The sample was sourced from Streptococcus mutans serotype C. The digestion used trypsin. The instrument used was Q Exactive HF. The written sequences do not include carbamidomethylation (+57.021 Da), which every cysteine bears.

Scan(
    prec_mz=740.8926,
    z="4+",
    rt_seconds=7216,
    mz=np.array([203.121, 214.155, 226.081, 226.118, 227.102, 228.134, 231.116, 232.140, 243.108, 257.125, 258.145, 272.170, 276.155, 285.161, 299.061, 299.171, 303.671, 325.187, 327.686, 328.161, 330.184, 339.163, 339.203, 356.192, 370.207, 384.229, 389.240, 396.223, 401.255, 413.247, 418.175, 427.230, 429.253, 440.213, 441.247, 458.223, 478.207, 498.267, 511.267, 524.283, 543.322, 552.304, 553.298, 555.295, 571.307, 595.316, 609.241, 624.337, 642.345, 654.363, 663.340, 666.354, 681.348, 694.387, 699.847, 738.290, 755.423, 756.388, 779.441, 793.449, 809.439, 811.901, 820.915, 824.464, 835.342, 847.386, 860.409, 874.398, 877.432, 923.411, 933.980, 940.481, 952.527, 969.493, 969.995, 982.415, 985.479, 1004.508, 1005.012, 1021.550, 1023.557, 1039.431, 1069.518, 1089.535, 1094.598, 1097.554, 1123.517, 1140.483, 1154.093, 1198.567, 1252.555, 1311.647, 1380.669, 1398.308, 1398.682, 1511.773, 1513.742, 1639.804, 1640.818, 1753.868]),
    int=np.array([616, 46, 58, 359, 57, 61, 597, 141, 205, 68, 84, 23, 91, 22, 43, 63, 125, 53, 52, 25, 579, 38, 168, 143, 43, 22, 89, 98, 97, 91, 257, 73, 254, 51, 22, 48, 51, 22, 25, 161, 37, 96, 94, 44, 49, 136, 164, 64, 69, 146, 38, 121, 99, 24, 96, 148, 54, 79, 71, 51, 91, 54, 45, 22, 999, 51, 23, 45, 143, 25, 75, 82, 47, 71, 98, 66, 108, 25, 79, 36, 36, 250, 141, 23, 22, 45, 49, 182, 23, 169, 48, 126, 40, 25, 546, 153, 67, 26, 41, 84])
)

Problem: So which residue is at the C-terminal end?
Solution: Lysine (K)

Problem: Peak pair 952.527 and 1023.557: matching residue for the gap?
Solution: The gap amounts to 71.030; the matching residue is alanine (A) at residue mass 71.037.

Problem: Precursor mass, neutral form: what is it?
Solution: A neutral mass of 2959.541 Da follows from (m/z − 1.00728) × 4.

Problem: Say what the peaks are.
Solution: y_2 +EK 276.155 | y_3 +L 389.240 | y_4 +Y 552.304 | y_5 +E 681.348 | y_6 +K 809.439 | y_7 +M 940.481 | y_8 +E 1069.518 | y_9 +E 1198.567 | y_10 +L 1311.647 | y_11 +S 1398.682 | y_11(2+) 699.847 | y_12 +I 1511.773 | y_12(2+) 756.388 | y_13 +Q 1639.804 | y_14 +N 1753.868 | y_14(2+) 877.432 | y_15(2+) +I 933.980 | y_16(2+) +A 969.493 | y_17(2+) +A 1005.012 | y_19(2+) +GQ 1097.554 | y_20(2+) +L 1154.093 | b_2 +MV 231.116 | b_3 +V 330.184 | b_4 +V 429.253 | b_6 +PQ 654.363 | b_8 +LG 824.464 | b_9 +Q 952.527 | b_10 +A 1023.557 | b_11 +A 1094.598 | y_2-H2O 258.145 | y_5-H2O 663.340 | y_6-H2O(2+) 396.223 | y_11-H2O 1380.669 | y_13-NH3(2+) 811.901 | a_2 203.121 | a_4 401.255 | int(PQ) 226.118 | int(IN) 228.134 | int(NQ) 243.108 | int(GQA) 257.125 | int(QLG) 299.171 | int(VPQ) 325.187 | int(GQAA) 328.161 | int(PQL) 339.203 | int(INQ) 356.192 | int(LGQA) 370.207 | int(QLGQ) 427.230 | int(PQLGQ) 524.283 | int(PQLGQA) 595.316 | y_16(2+) iso1 969.995 | y_13 iso1 1640.818

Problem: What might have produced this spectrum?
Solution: MVVVPQLGQAAINQISLEEMKEYLEK
How sure: near certain
Also possible: none in contention

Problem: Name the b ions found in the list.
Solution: b2, b3, b4, b6, b8, b9, b10 and b11.

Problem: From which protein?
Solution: 3-dehydroquinate synthase (aroB, Q8DUW2), residues 330 to 355.